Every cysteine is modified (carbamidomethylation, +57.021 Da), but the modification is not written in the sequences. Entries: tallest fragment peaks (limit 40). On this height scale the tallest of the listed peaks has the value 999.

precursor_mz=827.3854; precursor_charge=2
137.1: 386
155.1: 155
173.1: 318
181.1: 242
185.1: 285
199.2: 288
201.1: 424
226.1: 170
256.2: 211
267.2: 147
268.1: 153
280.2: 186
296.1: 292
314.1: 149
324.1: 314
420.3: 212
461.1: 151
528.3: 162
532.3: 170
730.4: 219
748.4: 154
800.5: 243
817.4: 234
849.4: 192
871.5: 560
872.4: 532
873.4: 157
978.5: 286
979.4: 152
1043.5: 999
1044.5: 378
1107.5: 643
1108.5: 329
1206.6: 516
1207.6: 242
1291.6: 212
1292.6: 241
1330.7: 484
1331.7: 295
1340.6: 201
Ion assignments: 185.1 is y1; 256.2 is y2; 267.2 is b4-H2O; 420.3 is a5; 532.3 is y4; 730.4 is y6-H2O; 748.4 is y6; 849.4 is y7; 978.5 is y8; 979.4 is y8 13C; 1107.5 is y9; 1108.5 is y9 13C; 1206.6 is y10; 1207.6 is y10 13C
Proposed sequence: GGLGYVEETSEFEAR(+10)
Certainty: very high
Alternatives: n/a
PTMs: a heavy SILAC label on R15 | Mass error: +0.3 ppm | Cleavages seen: 8 of 14

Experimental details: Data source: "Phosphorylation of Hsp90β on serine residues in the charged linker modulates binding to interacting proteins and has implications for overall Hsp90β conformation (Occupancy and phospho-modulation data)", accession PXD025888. The material is from Homo sapiens. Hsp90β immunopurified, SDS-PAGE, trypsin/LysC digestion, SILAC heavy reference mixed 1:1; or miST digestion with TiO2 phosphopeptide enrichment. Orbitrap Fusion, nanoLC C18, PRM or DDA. The mass spectrometer used for acquisition was Orbitrap Fusion. Expect fragment mass errors of up to 0.5 m/z.